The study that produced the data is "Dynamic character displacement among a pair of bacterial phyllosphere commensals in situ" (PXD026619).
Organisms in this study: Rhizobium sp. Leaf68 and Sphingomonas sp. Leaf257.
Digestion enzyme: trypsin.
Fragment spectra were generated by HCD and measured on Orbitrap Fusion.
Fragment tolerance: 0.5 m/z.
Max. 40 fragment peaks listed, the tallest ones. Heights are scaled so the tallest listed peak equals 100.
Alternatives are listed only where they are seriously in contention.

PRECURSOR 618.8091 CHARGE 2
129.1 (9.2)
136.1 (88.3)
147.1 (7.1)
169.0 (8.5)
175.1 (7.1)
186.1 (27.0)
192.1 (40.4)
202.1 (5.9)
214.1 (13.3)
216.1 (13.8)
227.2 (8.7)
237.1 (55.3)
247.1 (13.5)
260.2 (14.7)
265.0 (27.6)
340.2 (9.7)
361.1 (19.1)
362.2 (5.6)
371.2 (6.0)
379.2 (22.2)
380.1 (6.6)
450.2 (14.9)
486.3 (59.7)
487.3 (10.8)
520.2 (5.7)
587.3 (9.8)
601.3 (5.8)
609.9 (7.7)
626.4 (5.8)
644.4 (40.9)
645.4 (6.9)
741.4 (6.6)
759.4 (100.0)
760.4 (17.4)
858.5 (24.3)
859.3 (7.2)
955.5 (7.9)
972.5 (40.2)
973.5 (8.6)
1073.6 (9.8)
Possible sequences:
#1 YTNVDGTPELK (confidence 0.99)
Formula: C54H85N13O20 | Theoretical neutral mass: 1235.6034 Da | Precursor mass error: +0.2 ppm | Share of listed intensity explained: 68% | Bonds covered: 9 of 10 | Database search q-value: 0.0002 | Precursor neutral mass: 1235.604 Da | Order taken from the database: P8-E9
Matched peaks: 129.1 = y1-18, 147.1 = y1, 237.1 = a2, 247.1 = b2-18, 260.2 = y2, 265.0 = b2, 361.1 = b3-18, 379.2 = b3, 450.2 = a4, 486.3 = y4, 487.3 = y4 isotope, 587.3 = y5, 609.9 = p-18^2+, 626.4 = y6-18, 644.4 = y6, 645.4 = y6 isotope, 741.4 = y7-18, 759.4 = y7, 760.4 = y7 isotope, 858.5 = y8, 859.3 = y8 isotope, 955.5 = y9-17, 972.5 = y9, 973.5 = y9 isotope, 1073.6 = y10